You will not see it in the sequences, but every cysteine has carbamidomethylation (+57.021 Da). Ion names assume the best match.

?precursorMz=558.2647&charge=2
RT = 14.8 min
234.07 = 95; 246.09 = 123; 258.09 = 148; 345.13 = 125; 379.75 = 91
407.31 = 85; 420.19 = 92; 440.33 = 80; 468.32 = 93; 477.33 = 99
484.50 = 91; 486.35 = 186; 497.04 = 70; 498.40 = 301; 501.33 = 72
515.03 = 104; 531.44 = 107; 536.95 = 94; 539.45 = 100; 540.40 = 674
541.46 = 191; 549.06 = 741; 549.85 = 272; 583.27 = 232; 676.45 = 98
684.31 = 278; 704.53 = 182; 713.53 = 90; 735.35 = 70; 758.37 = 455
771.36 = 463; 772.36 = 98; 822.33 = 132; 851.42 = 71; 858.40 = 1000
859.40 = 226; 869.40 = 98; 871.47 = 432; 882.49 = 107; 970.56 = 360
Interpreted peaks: y2 at 234.07 | y4 at 420.19 | y5 at 583.27 | y6 at 684.31 | y7 at 771.36 | y8 at 858.40 | y9^2+ at 486.35 | y10^2+ at 515.03 | b3 at 258.09 | b4 at 345.13 | b9 at 882.49 | y9-18^2+ at 477.33 | prec-18^2+ at 549.06 | y7 isotope at 772.36 | y8 isotope at 859.40
Shortlist: {"SGLSSTYADSK": "99%"}
Mods: none
Calculated monoisotopic mass: 1114.5142 Da
Precursor mass error: +0.6 ppm
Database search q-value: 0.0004
From protein: Uncharacterized lipoprotein YcdA (ycdA, O34538)
Protein positions: 221-231
Measured neutral mass: 1114.515 Da

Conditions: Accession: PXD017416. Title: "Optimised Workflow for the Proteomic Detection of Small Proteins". Sample species: Bacillus subtilis subsp. subtilis str. 168. Sample details: strain: 168 trp+; material: cells (intracellular proteins); extract: Lys-C digest; method: LTQ Orbitrap Elite, CID. Fragmentation used: CID. Fragment m/z values are accurate only to about 0.5.